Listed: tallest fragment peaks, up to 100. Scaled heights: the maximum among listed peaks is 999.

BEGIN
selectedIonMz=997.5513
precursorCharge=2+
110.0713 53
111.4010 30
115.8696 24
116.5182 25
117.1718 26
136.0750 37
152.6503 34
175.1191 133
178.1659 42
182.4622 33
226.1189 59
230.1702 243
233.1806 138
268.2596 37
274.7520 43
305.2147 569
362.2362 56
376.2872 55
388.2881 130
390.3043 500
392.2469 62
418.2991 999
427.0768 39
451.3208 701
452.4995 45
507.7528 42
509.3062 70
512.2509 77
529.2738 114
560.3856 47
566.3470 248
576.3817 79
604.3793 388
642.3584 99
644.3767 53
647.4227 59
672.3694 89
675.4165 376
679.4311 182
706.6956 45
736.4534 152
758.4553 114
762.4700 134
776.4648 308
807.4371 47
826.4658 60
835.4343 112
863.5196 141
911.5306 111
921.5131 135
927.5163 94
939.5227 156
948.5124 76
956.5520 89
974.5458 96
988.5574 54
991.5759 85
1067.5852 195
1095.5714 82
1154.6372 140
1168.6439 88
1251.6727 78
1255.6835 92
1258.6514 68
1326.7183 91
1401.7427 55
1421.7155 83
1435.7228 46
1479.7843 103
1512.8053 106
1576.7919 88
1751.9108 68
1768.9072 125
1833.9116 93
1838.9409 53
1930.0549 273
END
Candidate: (+304.21)-IWATYQTM(+15.99)LDK(+304.21) (confidence 0.99)
Theoretical neutral mass: 1993.0840 Da
Bonds covered: 10 of 10
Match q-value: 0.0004
Organism: Mus musculus
Precursor neutral mass: 1993.088 Da
Residues whose order the peaks leave open: none
Identified fragments: {"immonium Y": 136.0750, "cleaved tag": 305.2147, "a1": 390.3043, "b1": 418.2991, "y1": 451.3208, "y2": 566.3470, "a2": 576.3817, "b2": 604.3793, "a3": 647.4227, "b3": 675.4165, "y3": 679.4311, "b4-18": 758.4553, "y4-64": 762.4700, "b4": 776.4648, "y4": 826.4658, "y5-64": 863.5196, "a5": 911.5306, "b5-18": 921.5131, "y5": 927.5163, "b5": 939.5227, "y6-64": 991.5759, "b6": 1067.5852, "y7-64": 1154.6372, "b7": 1168.6439, "b8-64": 1251.6727, "y8-64": 1255.6835, "y9-64": 1326.7183, "b10-64": 1479.7843, "y10-64": 1512.8053, "y10": 1576.7919}

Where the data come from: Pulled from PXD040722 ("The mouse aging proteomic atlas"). Organism(s): Mus musculus. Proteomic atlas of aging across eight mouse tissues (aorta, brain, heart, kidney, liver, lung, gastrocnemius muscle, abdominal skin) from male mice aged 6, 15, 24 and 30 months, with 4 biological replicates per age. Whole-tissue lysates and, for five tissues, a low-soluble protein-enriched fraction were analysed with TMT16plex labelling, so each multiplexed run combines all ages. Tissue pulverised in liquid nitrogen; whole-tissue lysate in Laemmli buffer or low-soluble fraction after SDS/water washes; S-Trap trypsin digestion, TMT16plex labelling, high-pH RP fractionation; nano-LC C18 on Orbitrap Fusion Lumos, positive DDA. Sample conditions: strain: C57BL/6J; genotype: wild type; mixed in run: ages 6, 15, 24 and 30 months. Digestion: trypsin. Instrument | Orbitrap Fusion Lumos.